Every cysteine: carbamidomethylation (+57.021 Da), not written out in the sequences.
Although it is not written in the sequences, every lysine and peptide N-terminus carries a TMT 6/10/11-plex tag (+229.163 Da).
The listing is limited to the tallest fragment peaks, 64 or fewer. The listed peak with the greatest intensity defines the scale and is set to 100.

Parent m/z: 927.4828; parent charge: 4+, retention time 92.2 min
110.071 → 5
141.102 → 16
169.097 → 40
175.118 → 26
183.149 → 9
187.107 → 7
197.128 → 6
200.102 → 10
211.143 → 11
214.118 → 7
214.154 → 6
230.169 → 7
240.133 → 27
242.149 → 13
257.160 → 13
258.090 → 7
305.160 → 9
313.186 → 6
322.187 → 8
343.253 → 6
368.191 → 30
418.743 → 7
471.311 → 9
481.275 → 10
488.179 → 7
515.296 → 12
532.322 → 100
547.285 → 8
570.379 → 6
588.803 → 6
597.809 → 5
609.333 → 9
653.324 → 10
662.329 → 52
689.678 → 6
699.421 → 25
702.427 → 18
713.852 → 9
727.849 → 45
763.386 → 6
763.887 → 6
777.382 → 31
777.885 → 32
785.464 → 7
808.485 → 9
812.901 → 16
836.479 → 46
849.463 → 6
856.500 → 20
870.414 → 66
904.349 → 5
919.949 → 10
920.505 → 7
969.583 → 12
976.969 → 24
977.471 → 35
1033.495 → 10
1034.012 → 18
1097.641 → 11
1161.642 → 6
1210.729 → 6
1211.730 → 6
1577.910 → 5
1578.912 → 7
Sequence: LQVEHPCTEMVADVNLPAAQLQIAM[Oxidation]GIPLFR [secure, 99%]
Modified residues: oxidation on M25; Formula: C161[13C]4H269N42[15N]O47S3; Mass error: -6.1 ppm; Backbone bonds with an ion: 21 of 30; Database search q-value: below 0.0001; Taxon: Mus musculus; Neutral mass: 3705.902 Da; Residues whose order the peaks leave open: P6-C7, L16-L21, Q22-I23, G26-I27, P28-L29
Assignments:
110.071 → 5 (imm. H)
141.102 → 16 (int. PA-CO)
169.097 → 40 (int. PA)
175.118 → 26 (y1)
183.149 → 9 (int. LP-CO)
187.107 → 7 (n/a)
197.128 → 6 (n/a)
200.102 → 10 (int. AQ)
211.143 → 11 (int. LP)
214.118 → 7 (int. VN)
214.154 → 6 (int. QL-CO)
230.169 → 7 (intact tag)
240.133 → 27 (int. PAA)
242.149 → 13 (int. QL)
257.160 → 13 (n/a)
258.090 → 7 (int. PC)
305.160 → 9 (y2-NH3)
313.186 → 6 (int. AQL)
322.187 → 8 (y2)
343.253 → 6 (b1)
368.191 → 30 (int. PAAQ)
418.743 → 7 (b5++)
471.311 → 9 (b2)
481.275 → 10 (int. PAAQL)
488.179 → 7 (int. PCTE)
515.296 → 12 (y4-NH3)
532.322 → 100 (y4)
547.285 → 8 (b7++)
570.379 → 6 (b3)
588.803 → 6 (b8-H2O++)
597.809 → 5 (b8++)
609.333 → 9 (int. PAAQLQ)
653.324 → 10 (b9-H2O++)
662.329 → 52 (b9++)
689.678 → 6 (n/a)
699.421 → 25 (b4)
702.427 → 18 (y6)
713.852 → 9 (n/a)
727.849 → 45 (b10++)
763.386 → 6 (n/a)
763.887 → 6 (n/a)
777.382 → 31 (b11++)
777.885 → 32 (b11++ M+1)
785.464 → 7 (y7-CH4SO)
808.485 → 9 (a5)
812.901 → 16 (b12++)
836.479 → 46 (b5)
849.463 → 6 (y7)
856.500 → 20 (y8-CH4SO)
870.414 → 66 (b13++)
904.349 → 5 (n/a)
919.949 → 10 (b14++)
920.505 → 7 (y8)
969.583 → 12 (y9-CH4SO)
976.969 → 24 (b15++)
977.471 → 35 (b15++ M+1)
1033.495 → 10 (n/a)
1034.012 → 18 (n/a)
1097.641 → 11 (y10-CH4SO)
1161.642 → 6 (y10)
1210.729 → 6 (y11-CH4SO)
1211.730 → 6 (y11-CH4SO M+1)
1577.910 → 5 (y15-CH4SO)
1578.912 → 7 (y15-CH4SO M+1)

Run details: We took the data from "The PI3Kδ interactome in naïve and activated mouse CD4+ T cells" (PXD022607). In terms of species, the sample is from Mus musculus. The sample: material: CD4+ T cell blasts; extract: streptavidin affinity purification; mixed: p110δ-AviTag vs control pull-down, unstimulated vs TCR-stimulated. Protease used: trypsin. The fragmentation method was HCD, and the measurements were made on Q Exactive Plus.